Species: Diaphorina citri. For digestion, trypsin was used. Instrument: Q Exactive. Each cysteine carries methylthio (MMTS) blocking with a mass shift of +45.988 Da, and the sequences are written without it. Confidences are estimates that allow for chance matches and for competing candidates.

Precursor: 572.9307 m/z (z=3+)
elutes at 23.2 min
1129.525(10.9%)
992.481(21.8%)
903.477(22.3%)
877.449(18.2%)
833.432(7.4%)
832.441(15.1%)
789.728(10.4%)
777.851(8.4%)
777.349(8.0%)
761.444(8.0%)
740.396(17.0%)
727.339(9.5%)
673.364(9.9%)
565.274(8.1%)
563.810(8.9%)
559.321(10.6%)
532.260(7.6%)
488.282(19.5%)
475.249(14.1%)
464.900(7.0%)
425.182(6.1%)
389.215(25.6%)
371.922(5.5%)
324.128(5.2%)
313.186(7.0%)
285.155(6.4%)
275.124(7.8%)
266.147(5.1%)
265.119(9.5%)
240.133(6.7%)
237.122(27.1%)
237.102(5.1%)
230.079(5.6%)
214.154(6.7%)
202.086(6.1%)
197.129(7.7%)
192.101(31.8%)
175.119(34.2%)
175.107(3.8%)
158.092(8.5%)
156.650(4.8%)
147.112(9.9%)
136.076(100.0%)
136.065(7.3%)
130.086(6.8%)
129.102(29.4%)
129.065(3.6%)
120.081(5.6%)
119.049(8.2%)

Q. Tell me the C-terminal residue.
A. Residue: arginine (R).

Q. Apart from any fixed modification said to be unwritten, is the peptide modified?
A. Yes, as follows: deamidation on N7.

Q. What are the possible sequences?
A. YTADHHN(deam)GFNAVVDR
Confidence: 99%

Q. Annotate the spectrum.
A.
m/z 120.081: imm. F
m/z 136.076: imm. Y
m/z 158.092: y1-NH3
m/z 175.119: y1
m/z 237.122: a2
m/z 265.119: b2
m/z 275.124: int. HH
m/z 285.155: int. NAV
m/z 324.128: int. ADH
m/z 389.215: y3
m/z 488.282: y4
m/z 559.321: y5
m/z 565.274: y10^2
m/z 673.364: y6
m/z 877.449: y8
m/z 992.481: y9

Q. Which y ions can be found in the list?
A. y1, y3, y4, y5, y6, y8, y9 and y10.

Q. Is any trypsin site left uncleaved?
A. Zero.